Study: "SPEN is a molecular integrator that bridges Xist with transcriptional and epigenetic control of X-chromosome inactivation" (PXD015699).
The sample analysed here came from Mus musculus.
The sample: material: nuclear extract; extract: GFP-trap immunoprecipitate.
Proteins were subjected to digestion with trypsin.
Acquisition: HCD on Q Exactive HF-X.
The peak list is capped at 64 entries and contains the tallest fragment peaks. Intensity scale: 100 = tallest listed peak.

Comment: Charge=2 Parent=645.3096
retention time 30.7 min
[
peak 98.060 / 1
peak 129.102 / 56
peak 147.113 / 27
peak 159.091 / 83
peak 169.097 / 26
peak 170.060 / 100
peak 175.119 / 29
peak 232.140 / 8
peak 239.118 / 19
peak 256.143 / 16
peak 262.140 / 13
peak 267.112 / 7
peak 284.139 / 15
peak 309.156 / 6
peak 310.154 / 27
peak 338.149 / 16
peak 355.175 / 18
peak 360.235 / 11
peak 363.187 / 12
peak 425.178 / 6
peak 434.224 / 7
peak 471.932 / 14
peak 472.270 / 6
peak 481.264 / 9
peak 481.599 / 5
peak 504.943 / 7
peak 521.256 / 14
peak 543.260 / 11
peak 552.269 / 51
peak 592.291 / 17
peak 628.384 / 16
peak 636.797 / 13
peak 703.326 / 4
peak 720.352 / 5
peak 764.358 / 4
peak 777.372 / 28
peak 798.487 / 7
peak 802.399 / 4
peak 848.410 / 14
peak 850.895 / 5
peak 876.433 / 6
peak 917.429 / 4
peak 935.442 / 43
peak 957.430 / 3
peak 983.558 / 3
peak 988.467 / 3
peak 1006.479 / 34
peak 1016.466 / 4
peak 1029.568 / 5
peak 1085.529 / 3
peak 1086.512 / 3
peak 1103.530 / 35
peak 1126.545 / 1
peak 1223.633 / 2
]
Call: WPASAGQASATDK - 0.99
Modified residues: none
Chemical formula: C55H84N16O20
Monoisotopic mass: 1288.6048 Da
Bonds covered: 12 of 12
Source protein: Lysine-specific demethylase 5B (Kdm5b, Q80Y84)
Residues: 1291-1303
Marked peaks:
129.102 → y1-H2O
147.113 → y1
159.091 → immonium W
169.097 → internal-PA
256.143 → a2
262.140 → y2
284.139 → b2
355.175 → b3
363.187 → y3
434.224 → y4
521.256 → y5
543.260 → y12-H2O++
552.269 → y12++
592.291 → y6
636.797 → parent-NH3++
703.326 → y7-NH3
720.352 → y7
777.372 → y8
848.410 → y9
917.429 → y10-H2O
935.442 → y10
988.467 → y11-H2O
1006.479 → y11
1085.529 → y12-H2O
1086.512 → y12-NH3
1103.530 → y12